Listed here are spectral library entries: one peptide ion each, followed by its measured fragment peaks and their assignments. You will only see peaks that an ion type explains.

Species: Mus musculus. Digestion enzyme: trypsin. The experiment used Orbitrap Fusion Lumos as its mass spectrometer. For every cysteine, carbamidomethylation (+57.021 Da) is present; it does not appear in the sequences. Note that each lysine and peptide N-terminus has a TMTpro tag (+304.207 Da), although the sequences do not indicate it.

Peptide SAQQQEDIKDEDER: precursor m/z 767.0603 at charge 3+
175.119	2913 = y1
287.134	710 = y2-NH3
304.161	10000 = y2
305.214	2701 = intact tag
392.246	1595 = b1
463.283	1284 = b2
548.231	3063 = y4
591.342	1310 = b3
663.257	813 = y5
719.400	809 = b4
1091.529	955 = b7
1208.641	929 = y7
How sure: 99%

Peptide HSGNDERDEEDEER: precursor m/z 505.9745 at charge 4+
110.071	7247 = imm(H)
175.119	6318 = y1
221.640	6275 = b1^2
265.156	2327 = b2^2
304.161	6823 = y2
305.214	6145 = intact tag
433.203	4534 = y3
442.273	4781 = b1
501.310	2091 = a2
677.273	2127 = y5
806.315	2767 = y6
921.341	2666 = y7
1206.486	10000 = y9
1492.576	5042 = y12
1579.608	9693 = y13
How sure: 99%